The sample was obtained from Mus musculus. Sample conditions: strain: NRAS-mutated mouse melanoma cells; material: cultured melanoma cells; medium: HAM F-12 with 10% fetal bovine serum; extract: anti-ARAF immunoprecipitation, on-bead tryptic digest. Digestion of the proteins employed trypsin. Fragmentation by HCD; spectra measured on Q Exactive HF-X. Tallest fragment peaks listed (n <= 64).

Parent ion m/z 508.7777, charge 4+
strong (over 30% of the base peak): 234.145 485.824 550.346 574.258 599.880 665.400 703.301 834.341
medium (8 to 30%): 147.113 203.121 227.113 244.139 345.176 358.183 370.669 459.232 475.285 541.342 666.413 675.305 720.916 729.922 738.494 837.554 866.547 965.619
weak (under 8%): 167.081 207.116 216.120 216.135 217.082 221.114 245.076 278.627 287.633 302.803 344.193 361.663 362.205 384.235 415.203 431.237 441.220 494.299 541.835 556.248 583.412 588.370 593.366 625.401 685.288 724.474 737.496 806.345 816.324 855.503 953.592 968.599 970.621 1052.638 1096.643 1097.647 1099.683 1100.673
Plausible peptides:
* SRNTDEMVELRILLQSK (high, 99%)
Molecular formula: C85H150N26O29S; Matched intensity: 80%; Residues the ladder does not order: S1-R2, L10-I12
Ion assignments:
- 147.113: y1
- 234.145: y2
- 362.205: y3
- 475.285: y4
- 588.370: y5
- 485.824: y8 2+
- 1099.683: y9
- 550.346: y9 2+
- 599.880: y10 2+
- 665.400: y11 2+
- 729.922: y12 2+
- 244.139: b2
- 358.183: b3
- 459.232: b4
- 574.258: b5
- 287.633: b5 2+
- 703.301: b6
- 834.341: b7
- 216.135: y2-H2O
- 344.193: y3-H2O
- 345.176: y3-NH3
- 541.342: y9-H2O 2+
- 541.835: y9-NH3 2+
- 720.916: y12-H2O 2+
- 227.113: b2-NH3
- 441.220: b4-H2O
- 221.114: b4-H2O 2+
- 556.248: b5-H2O
- 278.627: b5-H2O 2+
- 685.288: b6-H2O
- 816.324: b7-H2O
- 431.237: a4
- 675.305: a6
- 806.345: a7
- 217.082: internal TD
- 245.076: internal DE